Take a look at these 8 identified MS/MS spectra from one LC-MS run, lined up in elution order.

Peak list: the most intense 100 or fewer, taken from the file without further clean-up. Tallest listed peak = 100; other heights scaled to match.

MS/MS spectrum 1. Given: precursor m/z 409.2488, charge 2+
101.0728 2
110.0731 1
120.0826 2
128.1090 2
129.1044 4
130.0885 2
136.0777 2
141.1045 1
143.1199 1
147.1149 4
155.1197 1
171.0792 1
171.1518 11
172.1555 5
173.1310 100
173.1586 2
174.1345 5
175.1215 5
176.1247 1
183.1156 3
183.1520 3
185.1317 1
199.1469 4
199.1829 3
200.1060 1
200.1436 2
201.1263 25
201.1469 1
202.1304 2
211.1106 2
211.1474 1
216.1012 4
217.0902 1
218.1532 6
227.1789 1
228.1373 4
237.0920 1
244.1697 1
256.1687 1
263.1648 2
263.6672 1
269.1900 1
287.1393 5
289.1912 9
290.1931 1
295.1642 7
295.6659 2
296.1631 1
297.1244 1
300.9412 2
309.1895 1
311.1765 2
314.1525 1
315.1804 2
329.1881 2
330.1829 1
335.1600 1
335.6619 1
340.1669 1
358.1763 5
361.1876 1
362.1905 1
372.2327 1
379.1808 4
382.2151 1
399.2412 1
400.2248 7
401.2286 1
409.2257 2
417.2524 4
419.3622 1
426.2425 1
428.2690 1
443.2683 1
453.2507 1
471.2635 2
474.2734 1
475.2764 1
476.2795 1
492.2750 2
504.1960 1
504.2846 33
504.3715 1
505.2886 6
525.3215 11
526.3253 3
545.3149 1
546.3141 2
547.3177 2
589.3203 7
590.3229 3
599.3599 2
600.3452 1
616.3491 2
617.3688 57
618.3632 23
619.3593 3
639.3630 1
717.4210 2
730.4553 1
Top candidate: SLISQAAK (prob. 0.99)
Bonds covered: 7 of 7
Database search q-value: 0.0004
Neutral mass: 816.483 Da
Stretches of unproven order: none
Fragment ions: 147.1149 is y1 +K, 218.1532 is y2 +A, 289.1912 is y3 +A, 417.2524 is y4 +Q, 504.2846 is y5 +S, 617.3688 is y6 +I, 309.1895 is y6^2+, 730.4553 is y7 +L, 201.1263 is b2 +SL, 600.3452 is b6, 129.1044 is y1-H2O, 130.0885 is y1-NH3, 200.1436 is y2-H2O, 399.2412 is y4-H2O, 400.2248 is y4-NH3, 599.3599 is y6-H2O, 183.1156 is b2-H2O, 173.1310 is a2, 199.1829 is internal LI-CO, 200.1060 is internal QA, 216.1012 is internal SQ, 227.1789 is internal LI, 287.1393 is internal SQA, 311.1765 is internal ISQ-H2O, 329.1881 is internal ISQ, 358.1763 is internal SQAA, 101.0728 is Imm-Q, 174.1345 is a2 isotope, 202.1304 is b2 isotope, 290.1931 is y3 isotope, 401.2286 is y4-NH3 isotope, 505.2886 is y5 isotope
Further peaks fit a co-eluting peptide: VVAALADR (2+), giving 175.1215 is y1, 199.1469 is b2, 361.1876 is y3, 474.2734 is y4, 545.3149 is y5, 616.3491 is y6

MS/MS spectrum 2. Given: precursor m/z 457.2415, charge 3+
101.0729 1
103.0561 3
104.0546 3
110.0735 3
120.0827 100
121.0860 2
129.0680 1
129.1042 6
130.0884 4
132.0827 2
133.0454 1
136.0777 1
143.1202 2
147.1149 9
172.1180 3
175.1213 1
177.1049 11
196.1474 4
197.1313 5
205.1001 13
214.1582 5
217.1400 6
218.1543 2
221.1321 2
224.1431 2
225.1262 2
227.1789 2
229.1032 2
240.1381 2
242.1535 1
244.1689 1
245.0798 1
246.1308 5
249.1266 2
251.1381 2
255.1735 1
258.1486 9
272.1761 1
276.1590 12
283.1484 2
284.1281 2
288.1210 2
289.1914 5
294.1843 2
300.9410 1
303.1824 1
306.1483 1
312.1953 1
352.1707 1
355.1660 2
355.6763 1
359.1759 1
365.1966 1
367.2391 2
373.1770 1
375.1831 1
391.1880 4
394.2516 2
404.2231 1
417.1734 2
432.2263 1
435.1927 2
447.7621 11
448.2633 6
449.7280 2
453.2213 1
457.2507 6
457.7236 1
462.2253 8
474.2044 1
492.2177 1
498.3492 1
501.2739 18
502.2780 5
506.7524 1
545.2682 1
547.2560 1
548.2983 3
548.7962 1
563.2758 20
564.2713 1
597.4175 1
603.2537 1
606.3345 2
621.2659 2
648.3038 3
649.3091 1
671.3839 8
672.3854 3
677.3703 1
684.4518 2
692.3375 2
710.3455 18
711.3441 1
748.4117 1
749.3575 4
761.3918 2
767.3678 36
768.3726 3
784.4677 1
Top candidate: MILNHLTDEQR (prob. 0.90)
Bonds covered: 8 of 10
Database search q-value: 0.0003
Organism: Brochothrix thermosphacta
Neutral mass: 1368.703 Da
Stretches of unproven order: M1-L3
Fragment ions: 175.1213 is y1 +R, 303.1824 is y2 +Q, 432.2263 is y3 +E, 547.2560 is y4 +D, 648.3038 is y5 +T, 761.3918 is y6 +L, 449.7280 is y7^2+ +H, 506.7524 is y8^2+ +N, 217.1400 is a2, 101.0729 is Imm-Q, 104.0546 is Imm-M, 110.0735 is Imm-H, 649.3091 is y5 isotope

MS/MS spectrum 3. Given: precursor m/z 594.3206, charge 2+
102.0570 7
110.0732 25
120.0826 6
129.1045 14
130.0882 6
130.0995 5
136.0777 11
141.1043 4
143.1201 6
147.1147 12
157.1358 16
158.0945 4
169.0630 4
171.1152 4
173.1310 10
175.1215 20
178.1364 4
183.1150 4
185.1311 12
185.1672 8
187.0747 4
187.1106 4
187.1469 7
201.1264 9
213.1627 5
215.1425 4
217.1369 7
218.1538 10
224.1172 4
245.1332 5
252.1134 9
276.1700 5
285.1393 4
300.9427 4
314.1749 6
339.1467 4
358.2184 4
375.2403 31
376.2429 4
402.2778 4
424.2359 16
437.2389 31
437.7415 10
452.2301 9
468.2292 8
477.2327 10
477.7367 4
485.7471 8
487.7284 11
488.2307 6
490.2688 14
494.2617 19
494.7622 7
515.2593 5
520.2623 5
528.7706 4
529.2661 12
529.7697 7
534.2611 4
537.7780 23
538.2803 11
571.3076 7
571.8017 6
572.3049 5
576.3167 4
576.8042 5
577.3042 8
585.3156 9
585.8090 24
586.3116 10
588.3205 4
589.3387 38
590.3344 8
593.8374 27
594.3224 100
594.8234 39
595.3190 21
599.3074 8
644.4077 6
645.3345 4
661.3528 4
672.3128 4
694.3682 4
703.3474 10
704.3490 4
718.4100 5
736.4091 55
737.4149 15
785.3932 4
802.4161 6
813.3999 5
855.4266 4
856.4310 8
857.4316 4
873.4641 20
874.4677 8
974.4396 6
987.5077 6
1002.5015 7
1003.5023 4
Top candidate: LSNHFVDSLR (prob. 0.99)
Bonds covered: 8 of 9
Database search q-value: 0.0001
Neutral mass: 1186.627 Da
Stretches of unproven order: S8-L9
Fragment ions: 175.1215 is y1 +R, 375.2403 is y3 +SL, 490.2688 is y4 +D, 589.3387 is y5 +V, 736.4091 is y6 +F, 873.4641 is y7 +H, 437.2389 is y7^2+, 987.5077 is y8 +N, 494.2617 is y8^2+, 537.7780 is y9^2+ +S, 201.1264 is b2 +LS, 452.2301 is b4 +NH, 599.3074 is b5 +F, 813.3999 is b7 +VD, 158.0945 is y1-NH3, 485.7471 is y8-NH3^2+, 528.7706 is y9-H2O^2+, 529.2661 is y9-NH3^2+, 183.1150 is b2-H2O, 173.1310 is a2, 424.2359 is a4, 571.3076 is a5, 585.3156 is p-H2O^2+, 585.8090 is p-NH3^2+, 594.3224 is p^2+, 224.1172 is internal NH-CO, 252.1134 is internal NH, 285.1393 is internal HF, 339.1467 is internal SNH, 110.0732 is Imm-H, 120.0826 is Imm-F, 376.2429 is y3 isotope, 437.7415 is y7^2+ isotope, 494.7622 is y8^2+ isotope, 529.7697 is y9-NH3^2+ isotope, 538.2803 is y9^2+ isotope, 586.3116 is p-NH3^2+ isotope, 594.8234 is p^2+ isotope, 737.4149 is y6 isotope, 874.4677 is y7 isotope

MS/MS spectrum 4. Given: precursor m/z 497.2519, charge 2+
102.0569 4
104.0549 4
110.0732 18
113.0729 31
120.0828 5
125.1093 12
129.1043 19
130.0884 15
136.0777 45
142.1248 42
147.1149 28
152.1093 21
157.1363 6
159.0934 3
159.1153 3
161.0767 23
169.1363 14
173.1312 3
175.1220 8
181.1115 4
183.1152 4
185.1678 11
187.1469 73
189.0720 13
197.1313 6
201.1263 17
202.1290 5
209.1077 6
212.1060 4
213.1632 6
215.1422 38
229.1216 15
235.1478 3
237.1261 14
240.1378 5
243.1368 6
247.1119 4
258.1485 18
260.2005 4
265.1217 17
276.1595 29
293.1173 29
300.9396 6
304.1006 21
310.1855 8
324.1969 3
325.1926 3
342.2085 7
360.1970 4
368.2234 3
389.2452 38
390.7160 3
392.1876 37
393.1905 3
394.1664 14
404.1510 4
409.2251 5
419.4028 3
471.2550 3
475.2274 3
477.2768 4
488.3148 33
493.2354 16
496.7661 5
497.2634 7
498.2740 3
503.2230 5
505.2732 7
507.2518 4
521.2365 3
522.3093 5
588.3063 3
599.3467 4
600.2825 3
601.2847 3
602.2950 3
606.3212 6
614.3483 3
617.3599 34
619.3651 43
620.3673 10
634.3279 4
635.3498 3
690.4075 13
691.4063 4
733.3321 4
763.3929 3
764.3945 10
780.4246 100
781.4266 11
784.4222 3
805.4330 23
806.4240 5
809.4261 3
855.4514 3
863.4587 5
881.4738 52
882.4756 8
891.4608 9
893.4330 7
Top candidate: GMDAPLAYR (prob. 0.99)
Bonds covered: 6 of 8
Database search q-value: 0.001
Organism: Brochothrix thermosphacta
Neutral mass: 992.489 Da
Stretches of unproven order: G1-M2, A7-Y8
Fragment ions: 175.1220 is y1 +R, 409.2251 is y3 +AY, 522.3093 is y4 +L, 619.3651 is y5 +P, 310.1855 is y5^2+, 690.4075 is y6 +A, 805.4330 is y7 +D, 189.0720 is b2 +GM, 304.1006 is b3 +D, 161.0767 is a2, 104.0549 is Imm-M, 136.0777 is Imm-Y, 620.3673 is y5 isotope, 691.4063 is y6 isotope

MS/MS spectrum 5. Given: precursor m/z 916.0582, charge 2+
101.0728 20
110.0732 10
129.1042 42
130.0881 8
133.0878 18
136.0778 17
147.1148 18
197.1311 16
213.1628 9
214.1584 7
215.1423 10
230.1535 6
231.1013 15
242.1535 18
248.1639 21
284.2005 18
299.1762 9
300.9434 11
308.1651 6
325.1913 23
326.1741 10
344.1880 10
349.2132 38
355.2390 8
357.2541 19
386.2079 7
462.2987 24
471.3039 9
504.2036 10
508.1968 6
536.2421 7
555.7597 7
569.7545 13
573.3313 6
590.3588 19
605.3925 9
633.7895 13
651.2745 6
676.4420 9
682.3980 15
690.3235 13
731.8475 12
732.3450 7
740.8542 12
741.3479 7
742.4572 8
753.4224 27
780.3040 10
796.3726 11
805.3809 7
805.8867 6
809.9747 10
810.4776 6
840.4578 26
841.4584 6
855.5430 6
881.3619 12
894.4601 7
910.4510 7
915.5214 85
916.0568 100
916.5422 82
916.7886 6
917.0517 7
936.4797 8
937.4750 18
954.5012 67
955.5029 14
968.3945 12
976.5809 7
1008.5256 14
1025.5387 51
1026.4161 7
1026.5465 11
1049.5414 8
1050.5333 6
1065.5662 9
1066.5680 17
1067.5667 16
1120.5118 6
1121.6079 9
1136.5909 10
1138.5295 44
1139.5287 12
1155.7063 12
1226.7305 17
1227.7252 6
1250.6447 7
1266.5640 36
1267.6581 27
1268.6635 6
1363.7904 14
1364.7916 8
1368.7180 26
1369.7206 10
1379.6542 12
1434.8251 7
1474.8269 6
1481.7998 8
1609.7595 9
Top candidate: IVALAHASNVLGTINPIK (prob. 0.90)
Bonds covered: 10 of 17
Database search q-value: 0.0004
Organism: Brochothrix thermosphacta
Neutral mass: 1830.102 Da
Stretches of unproven order: I1-V2, A7-V10, G12-I14, P16-I17
Fragment ions: 147.1148 is y1 +K, 357.2541 is y3 +PI, 471.3039 is y4 +N, 742.4572 is y7 +GTI, 855.5430 is y8 +L, 1226.7305 is y12, 1363.7904 is y13 +H, 682.3980 is y13^2+, 1434.8251 is y14 +A, 809.9747 is y16^2+ +AL, 213.1628 is b2 +IV, 284.2005 is b3 +A, 129.1042 is y1-H2O, 130.0881 is y1-NH3, 916.0568 is p^2+, 110.0732 is Imm-H, 810.4776 is y16^2+ isotope, 1227.7252 is y12 isotope, 1364.7916 is y13 isotope

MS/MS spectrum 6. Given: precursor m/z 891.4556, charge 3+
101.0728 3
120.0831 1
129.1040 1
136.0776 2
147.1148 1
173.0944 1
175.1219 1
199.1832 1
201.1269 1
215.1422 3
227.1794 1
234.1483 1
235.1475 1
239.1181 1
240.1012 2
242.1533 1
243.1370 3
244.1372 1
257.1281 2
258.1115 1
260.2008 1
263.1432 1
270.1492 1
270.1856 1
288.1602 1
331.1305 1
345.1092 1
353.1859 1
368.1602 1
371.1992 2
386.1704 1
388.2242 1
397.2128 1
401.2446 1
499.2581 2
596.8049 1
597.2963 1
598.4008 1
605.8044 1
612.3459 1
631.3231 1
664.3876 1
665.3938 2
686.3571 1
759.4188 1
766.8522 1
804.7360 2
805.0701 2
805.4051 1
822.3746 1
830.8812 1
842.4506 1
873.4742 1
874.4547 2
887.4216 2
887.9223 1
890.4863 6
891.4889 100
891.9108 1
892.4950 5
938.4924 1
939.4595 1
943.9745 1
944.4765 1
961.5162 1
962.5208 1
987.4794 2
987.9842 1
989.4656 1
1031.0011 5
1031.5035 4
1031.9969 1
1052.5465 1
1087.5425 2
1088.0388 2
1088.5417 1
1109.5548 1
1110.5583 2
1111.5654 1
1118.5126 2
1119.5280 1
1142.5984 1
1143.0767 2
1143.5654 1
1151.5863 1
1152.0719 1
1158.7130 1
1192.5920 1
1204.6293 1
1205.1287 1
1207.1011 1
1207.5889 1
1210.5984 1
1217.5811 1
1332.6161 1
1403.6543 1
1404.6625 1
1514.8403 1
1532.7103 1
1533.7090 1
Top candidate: IEQQLSSLLQEADVEDDKSFYSK (prob. 0.90)
Bonds covered: 19 of 22
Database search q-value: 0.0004
Neutral mass: 2671.345 Da
Stretches of unproven order: I1-E2, S19-F20
Fragment ions: 147.1148 is y1 +K, 234.1483 is y2 +S, 397.2128 is y3 +Y, 631.3231 is y5 +SF, 759.4188 is y6 +K, 989.4656 is y8 +DD, 1118.5126 is y9 +E, 1217.5811 is y10 +V, 1332.6161 is y11 +D, 1403.6543 is y12 +A, 1532.7103 is y13 +E, 766.8522 is y13^2+, 830.8812 is y14^2+ +Q, 887.4216 is y15^2+ +L, 943.9745 is y16^2+ +L, 987.4794 is y17^2+ +S, 1031.0011 is y18^2+ +S, 1087.5425 is y19^2+ +L, 1151.5863 is y20^2+ +Q, 243.1370 is b2 +IE, 371.1992 is b3 +Q, 499.2581 is b4 +Q, 612.3459 is b5 +L, 129.1040 is y1-H2O, 822.3746 is y14-NH3^2+, 1207.1011 is y21-NH3^2+, 353.1859 is b3-H2O, 215.1422 is a2, 270.1492 is internal LSS-H2O, 288.1602 is internal LSS, 368.1602 is internal EQQ-H2O, 386.1704 is internal EQQ, 401.2446 is internal LSSL, 101.0728 is Imm-Q, 120.0831 is Imm-F, 136.0776 is Imm-Y, 887.9223 is y15^2+ isotope, 944.4765 is y16^2+ isotope, 987.9842 is y17^2+ isotope, 1031.5035 is y18^2+ isotope, 1031.9969 is y18^2+ 2nd isotope, 1088.0388 is y19^2+ isotope, 1088.5417 is y19^2+ 2nd isotope, 1404.6625 is y12 isotope, 1533.7090 is y13 isotope

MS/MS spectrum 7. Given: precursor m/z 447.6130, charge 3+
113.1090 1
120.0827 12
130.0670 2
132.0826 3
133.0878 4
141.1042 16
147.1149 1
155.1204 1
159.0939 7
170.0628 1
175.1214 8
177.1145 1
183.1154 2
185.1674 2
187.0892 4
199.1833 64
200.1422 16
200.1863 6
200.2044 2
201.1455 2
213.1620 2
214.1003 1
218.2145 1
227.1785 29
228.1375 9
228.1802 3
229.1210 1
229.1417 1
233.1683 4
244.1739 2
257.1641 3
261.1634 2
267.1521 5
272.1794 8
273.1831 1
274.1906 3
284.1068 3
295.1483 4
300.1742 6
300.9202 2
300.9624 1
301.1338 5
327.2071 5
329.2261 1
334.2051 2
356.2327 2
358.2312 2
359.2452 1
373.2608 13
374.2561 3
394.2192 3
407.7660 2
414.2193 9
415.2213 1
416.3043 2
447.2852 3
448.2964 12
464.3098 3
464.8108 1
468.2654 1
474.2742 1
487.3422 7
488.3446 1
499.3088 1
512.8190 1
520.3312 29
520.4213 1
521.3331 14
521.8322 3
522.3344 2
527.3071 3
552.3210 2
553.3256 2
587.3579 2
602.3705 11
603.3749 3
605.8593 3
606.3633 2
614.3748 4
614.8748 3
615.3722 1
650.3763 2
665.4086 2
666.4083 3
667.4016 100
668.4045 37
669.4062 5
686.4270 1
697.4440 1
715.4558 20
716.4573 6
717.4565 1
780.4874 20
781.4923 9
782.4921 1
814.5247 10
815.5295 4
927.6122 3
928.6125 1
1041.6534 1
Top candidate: LWNLVLDALRK (prob. 0.99)
Bonds covered: 9 of 10
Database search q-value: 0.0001
Neutral mass: 1339.817 Da
Stretches of unproven order: L9-R10
Fragment ions: 147.1149 is y1 +K, 416.3043 is y3 +LR, 487.3422 is y4 +A, 244.1739 is y4^2+, 602.3705 is y5 +D, 715.4558 is y6 +L, 358.2312 is y6^2+, 814.5247 is y7 +V, 407.7660 is y7^2+, 927.6122 is y8 +L, 464.3098 is y8^2+, 1041.6534 is y9 +N, 614.3748 is y10^2+ +W, 300.1742 is b2 +LW, 414.2193 is b3 +N, 527.3071 is b4 +L, 200.1422 is y3-NH3^2+, 697.4440 is y6-H2O, 512.8190 is y9-NH3^2+, 605.8593 is y10-NH3^2+, 272.1794 is a2, 499.3088 is a4, 327.2071 is internal NLV, 159.0939 is Imm-W, 273.1831 is a2 isotope, 415.2213 is b3 isotope, 464.8108 is y8^2+ isotope, 488.3446 is y4 isotope, 603.3749 is y5 isotope, 606.3633 is y10-NH3^2+ isotope, 614.8748 is y10^2+ isotope, 615.3722 is y10^2+ 2nd isotope, 716.4573 is y6 isotope, 717.4565 is y6 2nd isotope, 815.5295 is y7 isotope, 928.6125 is y8 isotope

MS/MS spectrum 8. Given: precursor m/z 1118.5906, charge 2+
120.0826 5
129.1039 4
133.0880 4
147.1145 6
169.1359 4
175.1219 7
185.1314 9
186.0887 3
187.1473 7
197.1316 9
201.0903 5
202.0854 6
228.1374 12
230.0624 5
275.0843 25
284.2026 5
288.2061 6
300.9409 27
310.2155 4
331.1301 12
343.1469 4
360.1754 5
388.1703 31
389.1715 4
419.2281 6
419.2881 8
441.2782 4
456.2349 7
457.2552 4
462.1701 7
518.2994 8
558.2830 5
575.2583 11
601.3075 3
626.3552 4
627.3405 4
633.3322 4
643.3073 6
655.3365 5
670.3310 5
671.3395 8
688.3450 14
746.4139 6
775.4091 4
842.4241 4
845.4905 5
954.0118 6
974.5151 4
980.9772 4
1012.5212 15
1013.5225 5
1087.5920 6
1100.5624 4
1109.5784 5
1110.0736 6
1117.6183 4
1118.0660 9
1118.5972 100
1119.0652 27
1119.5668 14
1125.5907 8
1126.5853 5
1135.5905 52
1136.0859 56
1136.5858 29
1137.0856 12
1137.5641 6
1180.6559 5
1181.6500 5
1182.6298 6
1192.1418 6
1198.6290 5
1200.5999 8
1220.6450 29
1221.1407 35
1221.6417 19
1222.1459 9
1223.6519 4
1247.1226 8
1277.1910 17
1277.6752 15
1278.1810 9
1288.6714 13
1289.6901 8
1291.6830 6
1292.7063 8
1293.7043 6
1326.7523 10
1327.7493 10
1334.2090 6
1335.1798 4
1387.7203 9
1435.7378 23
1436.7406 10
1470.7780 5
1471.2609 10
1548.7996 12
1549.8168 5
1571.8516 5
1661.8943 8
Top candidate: SNEMLLIFYLHELDTEIR (prob. 0.99)
Bonds covered: 14 of 17
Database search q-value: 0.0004
Neutral mass: 2235.167 Da
Stretches of unproven order: S1-N2, H11-E12, T15-E16
Fragment ions: 175.1219 is y1 +R, 288.2061 is y2 +I, 518.2994 is y4 +TE, 633.3322 is y5 +D, 746.4139 is y6 +L, 1012.5212 is y8 +HE, 1125.5907 is y9 +L, 1288.6714 is y10 +Y, 1435.7378 is y11 +F, 1661.8943 is y13 +LI, 202.0854 is b2 +SN, 331.1301 is b3 +E, 462.1701 is b4 +M, 575.2583 is b5 +L, 688.3450 is b6 +L, 670.3310 is b6-H2O, 1109.5784 is p-H2O^2+, 120.0826 is Imm-F, 1013.5225 is y8 isotope, 1110.0736 is p-H2O^2+ isotope, 1126.5853 is y9 isotope, 1436.7406 is y11 isotope

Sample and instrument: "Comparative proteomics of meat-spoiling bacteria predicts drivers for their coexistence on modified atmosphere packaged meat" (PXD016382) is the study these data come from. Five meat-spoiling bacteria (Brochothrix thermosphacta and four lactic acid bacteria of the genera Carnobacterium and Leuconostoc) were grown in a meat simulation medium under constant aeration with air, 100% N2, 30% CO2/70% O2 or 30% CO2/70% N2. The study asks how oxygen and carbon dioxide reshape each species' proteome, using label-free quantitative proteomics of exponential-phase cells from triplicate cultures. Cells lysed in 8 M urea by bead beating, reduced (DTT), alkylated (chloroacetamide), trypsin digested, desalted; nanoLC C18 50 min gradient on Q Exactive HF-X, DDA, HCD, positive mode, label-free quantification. Sample conditions: material: bacterial cells; medium: meat simulation medium; time: exponential growth phase. The proteins had been digested by trypsin. Precursors were fragmented using HCD; instrument: Q Exactive HF-X.